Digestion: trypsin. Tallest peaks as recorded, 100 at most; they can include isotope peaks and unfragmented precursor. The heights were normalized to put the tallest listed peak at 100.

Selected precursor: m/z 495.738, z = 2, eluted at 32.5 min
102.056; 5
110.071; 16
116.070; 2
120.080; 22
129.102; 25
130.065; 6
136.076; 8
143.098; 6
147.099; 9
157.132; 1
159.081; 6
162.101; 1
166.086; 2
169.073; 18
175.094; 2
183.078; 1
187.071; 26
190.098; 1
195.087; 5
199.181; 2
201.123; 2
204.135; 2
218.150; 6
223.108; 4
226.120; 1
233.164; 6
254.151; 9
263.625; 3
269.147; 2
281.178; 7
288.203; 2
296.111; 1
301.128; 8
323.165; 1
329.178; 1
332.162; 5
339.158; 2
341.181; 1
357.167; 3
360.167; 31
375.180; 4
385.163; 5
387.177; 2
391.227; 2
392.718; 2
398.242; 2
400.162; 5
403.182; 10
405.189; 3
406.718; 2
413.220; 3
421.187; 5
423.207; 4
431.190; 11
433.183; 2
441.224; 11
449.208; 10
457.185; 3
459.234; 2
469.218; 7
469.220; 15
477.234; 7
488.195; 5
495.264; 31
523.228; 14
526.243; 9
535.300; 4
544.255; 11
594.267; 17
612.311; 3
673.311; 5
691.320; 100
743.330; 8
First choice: EGIPAYHGF [high]
Mods: none | Molecular formula: C47H63N11O13 | Theoretical neutral mass: 989.4607 Da | Intensity explained: 48% | Backbone bonds with an ion: 7 of 8 | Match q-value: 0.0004 | Termini: one end was not made by the enzyme | Residues whose order the peaks leave open: E1-G2
Fragment ions:
y6	691.32
y3	360.17
b2	187.07
F immonium	120.08
y5	594.27
H immonium	110.07
y4	523.23
int. PAYHG	526.24
int. YH	301.13
Y immonium	136.08
int. PAYH	469.22
int. HG	195.09
int. PAY	332.16
a1	102.06
y2	223.11
y1	166.09